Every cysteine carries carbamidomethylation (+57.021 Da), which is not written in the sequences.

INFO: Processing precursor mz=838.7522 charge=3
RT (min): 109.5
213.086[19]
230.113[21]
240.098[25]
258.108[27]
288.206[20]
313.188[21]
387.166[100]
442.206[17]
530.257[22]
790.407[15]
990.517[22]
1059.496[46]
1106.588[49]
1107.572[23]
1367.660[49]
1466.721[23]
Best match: EQFMATQVIVCTPEKYDVVTR
Est. probability: 0.90
Molecular formula: C110H176N28O35S2 | Matched intensity: 62% | Bond coverage: 5 of 20 | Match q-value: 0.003 | Protein's organism: Caenorhabditis elegans | Observed mass: 2513.235 Da | Residues whose order the peaks leave open: E1-Q2, F3-V8, C11-T12, P13-R21
Annotated peaks: a(2) (230.113), b(2)-H2O (240.098), b(2) (258.108), b(3)-H2O (387.166), y(13)²⁺ (790.407), y(9) (1106.588), y(11) (1367.660), y(12) (1466.721)

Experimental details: Sample: Caenorhabditis elegans. Recorded for this sample: material: whole animals, neuronal proteins labelled by TurboID; genotype: pkc-1(nj3) loss of function; pan-neuronal TurboID; time: young adult; extract: streptavidin-enriched proteins, total peptides. For digestion, trypsin was used. Instrument: Q Exactive HF, HCD.